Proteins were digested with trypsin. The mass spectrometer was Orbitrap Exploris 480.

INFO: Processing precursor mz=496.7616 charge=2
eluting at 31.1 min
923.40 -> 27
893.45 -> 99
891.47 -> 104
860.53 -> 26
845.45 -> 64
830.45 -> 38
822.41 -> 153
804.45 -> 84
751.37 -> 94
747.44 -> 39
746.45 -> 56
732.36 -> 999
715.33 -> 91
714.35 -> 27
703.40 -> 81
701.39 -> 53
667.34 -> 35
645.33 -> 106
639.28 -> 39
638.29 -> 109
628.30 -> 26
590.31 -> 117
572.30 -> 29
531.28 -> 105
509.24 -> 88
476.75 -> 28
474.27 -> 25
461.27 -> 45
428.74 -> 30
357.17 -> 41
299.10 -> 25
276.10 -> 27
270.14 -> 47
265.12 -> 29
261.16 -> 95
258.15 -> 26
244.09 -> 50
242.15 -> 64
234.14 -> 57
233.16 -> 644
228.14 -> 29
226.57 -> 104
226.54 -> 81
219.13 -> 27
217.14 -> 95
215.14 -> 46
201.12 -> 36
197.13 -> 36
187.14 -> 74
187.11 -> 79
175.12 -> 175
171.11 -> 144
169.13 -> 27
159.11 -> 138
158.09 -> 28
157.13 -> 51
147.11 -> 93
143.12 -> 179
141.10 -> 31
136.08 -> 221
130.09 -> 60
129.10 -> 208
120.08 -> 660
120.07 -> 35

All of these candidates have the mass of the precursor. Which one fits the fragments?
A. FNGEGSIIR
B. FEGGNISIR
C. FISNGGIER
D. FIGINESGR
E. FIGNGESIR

Best fit: C
Number of matched b and y ions: 2 for A, 2 for B, 7 for C, 4 for D and 4 for E.

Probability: 0.99
Fragment ions: 120.08 (imm. F) | 143.12 (GI-CO internal) | 158.09 (y1-NH3) | 171.11 (GI internal) | 175.12 (y1) | 201.12 (IS internal) | 228.14 (GGI internal) | 233.16 (a2) | 261.16 (b2) | 474.27 (y4) | 531.28 (y5) | 628.30 (y6-NH3) | 645.33 (y6) | 714.35 (y7-H2O) | 715.33 (y7-NH3) | 732.36 (y7) | 845.45 (y8)